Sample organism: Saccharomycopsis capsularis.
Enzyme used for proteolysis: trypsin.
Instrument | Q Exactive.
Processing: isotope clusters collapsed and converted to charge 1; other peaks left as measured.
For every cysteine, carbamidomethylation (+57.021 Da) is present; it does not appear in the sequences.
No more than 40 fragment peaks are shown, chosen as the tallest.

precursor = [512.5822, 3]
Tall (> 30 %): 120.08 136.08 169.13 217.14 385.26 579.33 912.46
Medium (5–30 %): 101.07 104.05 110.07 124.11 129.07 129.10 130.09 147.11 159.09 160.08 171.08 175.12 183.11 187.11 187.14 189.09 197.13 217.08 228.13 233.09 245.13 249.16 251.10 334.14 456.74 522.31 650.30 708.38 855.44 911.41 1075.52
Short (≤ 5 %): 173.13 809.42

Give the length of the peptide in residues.
It contains 13 residues.

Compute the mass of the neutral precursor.
It comes to 1534.725 Da, via (m/z − 1.00728) × 3.

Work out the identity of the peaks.
y1 +R at 175.12 | y3 +PL at 385.26 | y4 +H at 522.31 | y5 +G at 579.33 | y6 +E at 708.38 | y7 +F at 855.44 | y8 +G at 912.46 | y8++ at 456.74 | y9 +Y at 1075.52 | b2 +IM at 245.13 | a2 at 217.14 | int(TD-CO) at 189.09 | int(TD) at 217.08 | int(MT) at 233.09 | int(GFE) at 334.14 | Imm-M at 104.05 | Imm-H at 110.07 | Imm-F at 120.08 | Imm-Y at 136.08

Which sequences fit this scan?
IMTDYGFEGHPLR
Conf.: almost certain, 99%